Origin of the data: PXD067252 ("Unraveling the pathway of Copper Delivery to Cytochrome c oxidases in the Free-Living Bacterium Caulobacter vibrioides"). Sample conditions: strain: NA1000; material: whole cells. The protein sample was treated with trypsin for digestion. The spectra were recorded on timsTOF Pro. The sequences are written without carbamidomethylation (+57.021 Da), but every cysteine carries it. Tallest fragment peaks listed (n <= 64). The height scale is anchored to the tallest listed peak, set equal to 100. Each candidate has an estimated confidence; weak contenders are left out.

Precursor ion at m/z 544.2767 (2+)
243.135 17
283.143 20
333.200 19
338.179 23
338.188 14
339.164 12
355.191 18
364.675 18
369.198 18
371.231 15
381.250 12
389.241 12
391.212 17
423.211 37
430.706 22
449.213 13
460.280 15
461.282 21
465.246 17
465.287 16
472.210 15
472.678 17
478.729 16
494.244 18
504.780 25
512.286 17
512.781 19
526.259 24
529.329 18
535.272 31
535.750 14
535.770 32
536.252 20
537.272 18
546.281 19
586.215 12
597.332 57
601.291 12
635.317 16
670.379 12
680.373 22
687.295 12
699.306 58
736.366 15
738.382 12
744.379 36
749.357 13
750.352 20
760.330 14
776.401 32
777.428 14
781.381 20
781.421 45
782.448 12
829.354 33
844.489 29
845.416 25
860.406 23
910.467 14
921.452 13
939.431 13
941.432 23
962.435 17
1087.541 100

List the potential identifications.
LETM(ox)HAELK - confident, 98%

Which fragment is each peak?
{"1087.541": "precursor", "699.306": "b6", "597.332": "y5", "781.421": "y7-CH4SO", "423.211": "y7²⁺", "744.379": "y6", "535.770": "precursor-NH3²⁺", "535.272": "precursor-H2O²⁺", "845.416": "y7", "941.432": "b8", "680.373": "y6-CH4SO", "391.212": "y7-CH4SO²⁺", "243.135": "b2", "478.729": "y8-H2O²⁺", "635.317": "b6-CH4SO", "371.231": "y3-H2O", "460.280": "y4", "389.241": "y3"}